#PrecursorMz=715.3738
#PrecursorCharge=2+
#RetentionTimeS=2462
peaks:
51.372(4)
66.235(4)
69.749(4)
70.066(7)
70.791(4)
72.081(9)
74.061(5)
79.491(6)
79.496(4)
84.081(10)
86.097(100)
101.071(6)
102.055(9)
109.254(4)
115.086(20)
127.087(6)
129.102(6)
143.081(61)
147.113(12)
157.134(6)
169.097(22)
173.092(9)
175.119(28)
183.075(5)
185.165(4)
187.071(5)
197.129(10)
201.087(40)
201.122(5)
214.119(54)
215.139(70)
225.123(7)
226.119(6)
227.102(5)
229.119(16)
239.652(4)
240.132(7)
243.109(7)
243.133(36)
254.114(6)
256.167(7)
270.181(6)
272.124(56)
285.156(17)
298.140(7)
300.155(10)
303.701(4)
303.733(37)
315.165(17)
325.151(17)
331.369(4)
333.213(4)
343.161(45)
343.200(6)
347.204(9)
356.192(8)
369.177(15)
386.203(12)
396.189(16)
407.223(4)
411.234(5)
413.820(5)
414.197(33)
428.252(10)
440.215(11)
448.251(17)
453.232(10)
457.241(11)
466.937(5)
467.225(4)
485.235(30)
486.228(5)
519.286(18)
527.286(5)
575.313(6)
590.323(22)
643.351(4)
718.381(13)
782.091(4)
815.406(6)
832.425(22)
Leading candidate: AAAEAAINQAATTAR (99%)
Elemental formula: C58H100N20O22 | Theoretical neutral mass: 1428.7321 Da | Error: +0.7 ppm | Intensity explained: 60% | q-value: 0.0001 | Protein match: Exopolysaccharide export protein/domain GumC/Wzc1 (GumC) (R53137_KAKDMLNK_00104, A0ABN9YNG7)
Labelled peaks:
m/z 74.061: immonium T
m/z 86.097: immonium L/I
m/z 101.071: immonium Q
m/z 102.055: immonium E
m/z 115.086: a2
m/z 143.081: b2
m/z 173.092: internal AT
m/z 175.119: y1
m/z 183.075: internal AE-H2O
m/z 201.087: internal AE
m/z 214.119: b3
m/z 243.109: internal NQ
m/z 254.114: internal AAE-H2O
m/z 256.167: internal AAI
m/z 272.124: internal AAE
m/z 315.165: a4
m/z 325.151: b4-H2O
m/z 343.161: b4
m/z 347.204: y3
m/z 356.192: internal INQ
m/z 386.203: a5
m/z 396.189: b5-H2O
m/z 414.197: b5
m/z 448.251: y4
m/z 457.241: a6
m/z 467.225: b6-H2O
m/z 485.235: b6
m/z 519.286: y5
m/z 590.323: y6
m/z 718.381: y7
m/z 815.406: y8-NH3
m/z 832.425: y8

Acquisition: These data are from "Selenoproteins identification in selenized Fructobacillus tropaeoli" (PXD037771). Sample origin: Fructobacillus tropaeoli. Recorded for this sample: strain: CRL 2034; material: cell-free extract; medium: MRSf; time: 24 h growth; extract: size-exclusion chromatography selenium peak fraction, trypsin digest. The digesting enzyme was trypsin. Note that the data were acquired on Q Exactive HF with HCD fragmentation.